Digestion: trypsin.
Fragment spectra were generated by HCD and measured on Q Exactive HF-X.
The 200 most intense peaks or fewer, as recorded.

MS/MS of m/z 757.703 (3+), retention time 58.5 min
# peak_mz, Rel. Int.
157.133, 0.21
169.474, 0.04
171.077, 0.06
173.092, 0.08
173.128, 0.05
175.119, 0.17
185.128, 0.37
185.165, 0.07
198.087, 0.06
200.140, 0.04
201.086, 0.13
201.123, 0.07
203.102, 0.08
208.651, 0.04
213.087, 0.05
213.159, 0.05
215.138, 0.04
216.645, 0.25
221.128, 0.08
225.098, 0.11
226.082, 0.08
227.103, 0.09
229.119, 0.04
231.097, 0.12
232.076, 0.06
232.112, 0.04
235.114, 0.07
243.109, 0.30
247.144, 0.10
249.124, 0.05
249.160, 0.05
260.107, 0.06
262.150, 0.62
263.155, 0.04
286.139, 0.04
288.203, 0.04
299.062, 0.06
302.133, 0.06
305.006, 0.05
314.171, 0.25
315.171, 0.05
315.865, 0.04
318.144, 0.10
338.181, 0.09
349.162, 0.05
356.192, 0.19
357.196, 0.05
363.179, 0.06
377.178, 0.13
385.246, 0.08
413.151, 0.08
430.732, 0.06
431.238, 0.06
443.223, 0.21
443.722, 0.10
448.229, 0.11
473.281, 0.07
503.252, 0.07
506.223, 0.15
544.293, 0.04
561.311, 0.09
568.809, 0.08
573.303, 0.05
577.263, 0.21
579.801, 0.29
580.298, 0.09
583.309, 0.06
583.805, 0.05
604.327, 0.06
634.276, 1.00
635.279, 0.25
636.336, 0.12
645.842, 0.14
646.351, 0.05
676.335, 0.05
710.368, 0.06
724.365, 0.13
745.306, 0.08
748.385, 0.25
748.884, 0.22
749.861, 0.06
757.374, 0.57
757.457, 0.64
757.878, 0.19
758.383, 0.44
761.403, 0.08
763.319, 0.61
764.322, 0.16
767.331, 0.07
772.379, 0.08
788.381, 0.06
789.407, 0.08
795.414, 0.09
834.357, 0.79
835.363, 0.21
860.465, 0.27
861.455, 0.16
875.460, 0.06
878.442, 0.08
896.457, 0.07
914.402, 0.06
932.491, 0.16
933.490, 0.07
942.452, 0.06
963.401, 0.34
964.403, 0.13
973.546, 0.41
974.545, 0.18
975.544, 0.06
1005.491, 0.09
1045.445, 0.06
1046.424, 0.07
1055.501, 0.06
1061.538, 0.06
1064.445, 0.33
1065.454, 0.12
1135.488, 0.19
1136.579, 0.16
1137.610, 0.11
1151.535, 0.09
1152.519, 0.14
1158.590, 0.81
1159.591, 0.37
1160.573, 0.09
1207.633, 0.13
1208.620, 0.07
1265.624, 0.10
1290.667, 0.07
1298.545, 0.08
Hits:
1. LAEVPHNVLYATEAEGAEDSR 99%
Modified residues: none; Formula: C97H151N27O36; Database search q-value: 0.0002; Neutral mass: 2270.087 Da; Order not fixed by the main ion series: L1-A2, V4-N7
Peak labels: a2 157.133, int. AT 173.092, y1 175.119, b2 185.128, int. VL-CO 185.165, int. AE 201.086, int. EV-CO 201.123, int. TE-CO 203.102, int. TE-H2O 213.087, int. VL 213.159, int. EV 229.119, int. TE 231.097, y2 262.150, y2 iso1 263.155, int. ATE 302.133, b3 314.171, int. PHN 349.162, y3 377.178, b8 2+ 430.732, b8 2+ iso1 431.238, int. VPHN 448.229, y4 506.223, int. PHNVL 561.311, b10 2+ 568.809, y5 577.263, b11 2+ 604.327, y6 634.276, y6 iso1 635.279, b12-H2O 2+ 645.842, b13-H2O 2+ 710.368, y7-H2O 745.306, b7 761.403, y7 763.319, y7 iso1 764.322, y8 834.357, y8 iso1 835.363, b8 860.465, y9 963.401, y9 iso1 964.403, b9 973.546, b9 iso1 974.545, b9 iso2 975.544, b19 2+ 1005.491, y10-H2O 1046.424, y10 1064.445, y10 iso1 1065.454, y11 1135.488, b11 1207.633, b12-H2O 1290.667, y12 1298.545